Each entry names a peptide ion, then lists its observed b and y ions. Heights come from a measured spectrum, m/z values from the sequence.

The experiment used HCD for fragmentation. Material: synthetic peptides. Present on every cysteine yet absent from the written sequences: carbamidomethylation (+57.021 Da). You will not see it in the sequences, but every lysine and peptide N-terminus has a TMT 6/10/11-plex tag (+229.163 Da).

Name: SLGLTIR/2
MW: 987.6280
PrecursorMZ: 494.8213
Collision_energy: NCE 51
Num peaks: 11
175.119 63 y1
288.203 9 y2
317.202 39 b1
389.251 3 y3
430.286 27 b2
487.308 100 b3
502.335 1 y4
559.356 4 y5
600.392 24 b4
672.440 3 y6
701.440 3 b5

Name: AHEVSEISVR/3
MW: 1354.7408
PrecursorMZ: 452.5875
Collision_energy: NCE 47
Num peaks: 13
175.119 37 y1
219.637 32 b2^2
274.187 5 y2
284.158 16 b3^2
301.207 100 b1
333.692 2 b4^2
361.219 15 y3
438.266 69 b2
474.303 13 y4
567.309 12 b3
603.346 3 y5
690.378 7 y6
789.446 1 y7

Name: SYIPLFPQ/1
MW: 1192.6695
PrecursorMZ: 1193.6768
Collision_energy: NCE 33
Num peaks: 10
147.076 3 y1
244.129 32 y2
317.202 13 b1
391.198 8 y3
480.266 60 b2
593.350 100 b3
601.334 9 y5
690.402 9 b4
803.486 38 b5
950.555 22 b6

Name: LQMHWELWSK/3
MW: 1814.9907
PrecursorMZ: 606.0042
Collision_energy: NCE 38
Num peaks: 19
325.197 1 y3^2
343.254 15 b1
370.210 88 b4^2
376.276 45 y1
463.249 46 b5^2
463.308 100 y2
471.313 54 b2
527.771 93 b6^2
584.313 17 b7^2
602.353 81 b3
607.830 1 y7^2
649.387 71 y3
739.412 55 b4
762.471 35 y4
891.514 20 y5
925.492 4 b5
1054.534 3 b6
1077.593 6 y6
1167.618 1 b7

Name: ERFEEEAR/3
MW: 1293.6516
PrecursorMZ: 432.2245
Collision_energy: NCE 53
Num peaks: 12
175.119 100 y1
246.156 79 y2
258.161 23 b2^2
331.695 4 b3^2
359.213 35 b1
375.199 16 y3
396.216 14 b4^2
460.737 3 b5^2
504.241 13 y4
515.314 1 b2
633.284 8 y5
780.352 4 y6

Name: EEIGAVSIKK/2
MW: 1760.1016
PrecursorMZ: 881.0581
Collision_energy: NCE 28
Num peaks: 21
359.213 44 b1
376.276 68 y1
488.255 81 b2
601.339 100 b3
637.434 19 y8^2
658.361 21 b4
693.424 48 b9^2
701.955 50 y9^2
729.398 56 b5
733.534 62 y2
828.466 87 b6
846.618 12 y3
915.498 21 b7
933.650 85 y4
1028.583 19 b8
1032.718 39 y5
1103.755 17 y6
1160.777 71 y7
1273.861 22 y8
1385.840 15 b9
1402.903 22 y9